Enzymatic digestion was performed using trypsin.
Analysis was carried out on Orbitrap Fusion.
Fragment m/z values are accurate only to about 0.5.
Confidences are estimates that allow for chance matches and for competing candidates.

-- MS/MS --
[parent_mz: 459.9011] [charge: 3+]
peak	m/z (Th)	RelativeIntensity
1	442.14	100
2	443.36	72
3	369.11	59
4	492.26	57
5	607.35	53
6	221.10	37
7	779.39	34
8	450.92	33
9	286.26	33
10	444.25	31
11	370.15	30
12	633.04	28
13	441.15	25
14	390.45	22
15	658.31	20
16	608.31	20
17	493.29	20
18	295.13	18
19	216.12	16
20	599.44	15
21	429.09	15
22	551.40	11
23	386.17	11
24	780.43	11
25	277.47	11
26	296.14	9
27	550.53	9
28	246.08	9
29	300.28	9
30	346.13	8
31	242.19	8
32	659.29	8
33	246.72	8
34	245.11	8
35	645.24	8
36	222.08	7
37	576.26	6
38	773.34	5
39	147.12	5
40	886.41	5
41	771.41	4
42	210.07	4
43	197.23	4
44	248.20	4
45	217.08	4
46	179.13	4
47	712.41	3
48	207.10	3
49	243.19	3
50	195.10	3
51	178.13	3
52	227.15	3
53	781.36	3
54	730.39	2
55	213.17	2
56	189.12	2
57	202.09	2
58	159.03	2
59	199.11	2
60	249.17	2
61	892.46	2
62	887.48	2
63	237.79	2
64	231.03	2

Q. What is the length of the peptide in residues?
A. It contains 11 residues.

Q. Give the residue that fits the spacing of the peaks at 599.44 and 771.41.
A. The match is aspartate (D) with carbamidomethylation: gap 171.97, residue mass 172.05.

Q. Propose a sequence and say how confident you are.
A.
#1 IKDEID[Carbamidomethyl]DPFTK (confidence 0.90)

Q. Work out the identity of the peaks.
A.
* 492.26 = y4+ or b8++
* 607.35 = y5+
* 779.39 = y6+
* 633.04 = y10++
* 390.45 = y6++
* 608.31 = y5+ isotope
* 599.44 = b5+
* 386.17 = b6++
* 780.43 = y6+ isotope
* 300.28 = b5++
* 242.19 = b2+
* 246.72 = y4++
* 147.12 = y1+
* 886.41 = b7+
* 771.41 = b6+
* 248.20 = y2+
* 892.46 = y7+
* 887.48 = b7+ isotope

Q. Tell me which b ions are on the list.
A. b2, b5, b6 and b7.